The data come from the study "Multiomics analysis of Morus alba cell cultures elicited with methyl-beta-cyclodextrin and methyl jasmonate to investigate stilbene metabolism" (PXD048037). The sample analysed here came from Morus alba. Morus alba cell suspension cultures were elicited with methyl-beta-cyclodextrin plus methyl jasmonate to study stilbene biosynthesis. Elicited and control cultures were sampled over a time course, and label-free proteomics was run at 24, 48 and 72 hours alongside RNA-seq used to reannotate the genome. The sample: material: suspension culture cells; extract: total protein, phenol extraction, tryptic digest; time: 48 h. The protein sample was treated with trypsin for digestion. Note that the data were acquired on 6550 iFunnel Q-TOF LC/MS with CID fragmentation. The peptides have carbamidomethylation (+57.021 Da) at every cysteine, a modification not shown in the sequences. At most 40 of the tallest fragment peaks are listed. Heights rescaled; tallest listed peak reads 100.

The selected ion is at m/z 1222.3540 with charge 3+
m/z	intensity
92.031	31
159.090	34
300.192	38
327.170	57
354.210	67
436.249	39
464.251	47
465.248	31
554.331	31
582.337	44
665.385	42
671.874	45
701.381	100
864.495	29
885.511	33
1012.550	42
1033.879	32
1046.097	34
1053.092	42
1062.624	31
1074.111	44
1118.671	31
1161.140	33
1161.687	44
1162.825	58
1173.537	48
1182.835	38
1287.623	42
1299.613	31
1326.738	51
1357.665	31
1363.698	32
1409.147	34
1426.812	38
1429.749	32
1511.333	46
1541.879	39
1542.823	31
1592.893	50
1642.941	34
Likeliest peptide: GPNLVTPQILKPDVIGPGVNILAAWSEAIGPTGLEK
Posterior probability: 0.60
Other possibilities: none close
Neutral mass: 3664.040 Da
Assigned peaks:
m/z 159.090: immonium W
m/z 327.170: int TPQ
m/z 464.251: b5-NH3+
m/z 701.381: y7+
m/z 885.511: y9+
m/z 1053.092: b21-H2O++
m/z 1118.671: b22++
m/z 1161.687: b11+
m/z 1429.749: y14+
m/z 1511.333: b30++
m/z 1542.823: y15+
m/z 1592.893: y31++
m/z 1642.941: b16+